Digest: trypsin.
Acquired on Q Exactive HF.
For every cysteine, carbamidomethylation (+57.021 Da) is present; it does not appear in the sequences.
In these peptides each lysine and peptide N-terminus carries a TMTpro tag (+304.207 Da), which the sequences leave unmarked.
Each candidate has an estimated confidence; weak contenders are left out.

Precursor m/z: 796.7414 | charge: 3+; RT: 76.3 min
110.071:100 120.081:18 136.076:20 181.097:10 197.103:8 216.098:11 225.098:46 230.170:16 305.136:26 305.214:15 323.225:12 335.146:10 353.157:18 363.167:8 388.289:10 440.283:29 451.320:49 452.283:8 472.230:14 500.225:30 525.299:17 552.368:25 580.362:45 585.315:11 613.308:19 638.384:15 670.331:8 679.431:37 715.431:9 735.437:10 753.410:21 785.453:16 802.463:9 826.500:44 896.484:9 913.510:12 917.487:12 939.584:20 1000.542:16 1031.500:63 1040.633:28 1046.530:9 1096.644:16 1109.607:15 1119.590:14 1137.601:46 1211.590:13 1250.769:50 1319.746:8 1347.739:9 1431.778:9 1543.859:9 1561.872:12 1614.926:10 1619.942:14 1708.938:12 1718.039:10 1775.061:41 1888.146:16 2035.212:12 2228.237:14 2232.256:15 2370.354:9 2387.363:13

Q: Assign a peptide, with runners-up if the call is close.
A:
#1 FVSDYDPTIEDSYTK 99%

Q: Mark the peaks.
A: 120.081 imm F, 136.076 imm Y, 305.214 whole tag, 451.320 y1, 452.283 b1, 552.368 y2, 638.384 b3, 715.431 y3, 753.410 b4, 802.463 y4, 917.487 y5, 1031.500 b6, 1046.530 y6, 1211.590 b8-H2O

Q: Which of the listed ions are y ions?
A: y1, y2, y3, y4, y5 and y6.

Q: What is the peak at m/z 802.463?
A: Peak m/z 802.463 -> y4: the last 4 residues (SYTK), charge 1+.

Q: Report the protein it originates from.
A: Ras-related protein R-Ras (Rras, D3Z8L7), residues 54 to 68.